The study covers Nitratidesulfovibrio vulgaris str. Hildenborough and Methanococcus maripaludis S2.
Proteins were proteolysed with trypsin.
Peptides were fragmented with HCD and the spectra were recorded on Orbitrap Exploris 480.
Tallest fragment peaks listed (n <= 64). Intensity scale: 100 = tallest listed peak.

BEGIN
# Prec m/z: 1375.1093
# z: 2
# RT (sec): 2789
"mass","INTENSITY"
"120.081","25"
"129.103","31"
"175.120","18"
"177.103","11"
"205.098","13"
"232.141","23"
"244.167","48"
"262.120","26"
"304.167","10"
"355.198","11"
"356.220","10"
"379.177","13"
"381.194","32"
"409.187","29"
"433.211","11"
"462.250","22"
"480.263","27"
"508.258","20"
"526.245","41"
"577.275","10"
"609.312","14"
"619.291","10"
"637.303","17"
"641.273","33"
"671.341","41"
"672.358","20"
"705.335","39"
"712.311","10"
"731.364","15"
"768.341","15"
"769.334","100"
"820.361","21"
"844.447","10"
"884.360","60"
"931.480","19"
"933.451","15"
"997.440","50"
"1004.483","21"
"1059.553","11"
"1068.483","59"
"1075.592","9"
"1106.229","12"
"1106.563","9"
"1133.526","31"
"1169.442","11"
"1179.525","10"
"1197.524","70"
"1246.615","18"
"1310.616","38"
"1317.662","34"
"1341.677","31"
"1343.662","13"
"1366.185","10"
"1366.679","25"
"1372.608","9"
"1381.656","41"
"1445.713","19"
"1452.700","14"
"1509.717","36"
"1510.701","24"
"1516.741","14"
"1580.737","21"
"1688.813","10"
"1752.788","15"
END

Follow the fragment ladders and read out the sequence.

The precursor appears at m/z 1375.1093 with charge 2+; its neutral mass is 2748.204 Da.

y ladder as read from the C-terminus, with water plus a proton (19.018) as the base:
y1 175.120: +156.102 = R
y2 232.141: +57.021 = G
y3 379.177: +147.036 = M(+15.99)
y4 526.245: +147.068 = F
y5 641.273: +115.028 = D
y6 712.311: +71.038 = A
y7 769.334: +57.023 = G
y8 884.360: +115.026 = D
y9 997.440: +113.080 = L/I
y10 1068.483: +71.043 = A
y11 1197.524: +129.041 = E
y12 1310.616: +113.092 = L/I
y13 1381.656: +71.040 = A
y14 1452.700: +71.044 = A
y15 1509.717: +57.017 = G
y16 1580.737: +71.020 = A
What remains between the final y ion and the whole peptide (MH+)? 1168.47 = residues not identified by this step

The b ions, taken from the N-terminus, build up from a proton (1.007):
b2 205.098: +204.091 = possibly F + G (order not shown)
b3 262.120: +57.022 = G
b4 409.187: +147.067 = F
b5 508.258: +99.071 = V
b6 637.303: +129.045 = E
b7 768.341: +131.038 = M

Between the cleavages of b 768.341 and y 1580.737, by the precursor mass: 401.14 = residues not identified by this step

The steps fix <204.091>GFVEM<401.14>AGAALEALDGADFM[+15.9949]GR, where a mass stands for residues that they leave open. L stands for leucine or isoleucine, which have the same mass.

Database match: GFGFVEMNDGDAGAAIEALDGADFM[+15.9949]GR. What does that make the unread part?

204.091 Da is GF, whose residues add up to 204.090.
401.14 Da is NDGD, whose residues add up to 401.118.
Total: 2748.180 Da calculated, 2748.204 Da from the precursor.

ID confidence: confident
Fragment assignments: y(7) = 769.334, y(11) = 1197.524, y(8) = 884.360, y(10) = 1068.483, y(9) = 997.440, y(4) = 526.245, y(13) = 1381.656, y(7)-CH4SO = 705.335, y(12) = 1310.616, y(15) = 1509.717, y(5) = 641.273, a(4) = 381.194, y(11)-CH4SO = 1133.526, b(4) = 409.187, a(5) = 480.263, b(3) = 262.120, imm F = 120.081, y(2) = 232.141, y(4)-CH4SO = 462.250, y(8)-CH4SO = 820.361, y(10)-CH4SO = 1004.483, y(16) = 1580.737, b(5) = 508.258, y(15)-CH4SO = 1445.713, y(12)-CH4SO = 1246.615, y(1) = 175.120, b(6) = 637.303, y(9)-CH4SO = 933.451, b(7) = 768.341, y(14) = 1452.700, y(16)-CH4SO = 1516.741, y(3) = 379.177, b(2) = 205.098, a(2) = 177.103, int GFVE = 433.211, y(11)-H2O = 1179.525, y(6) = 712.311, b(6)-H2O = 619.291, y(5)-CH4SO = 577.275, int GFV = 304.167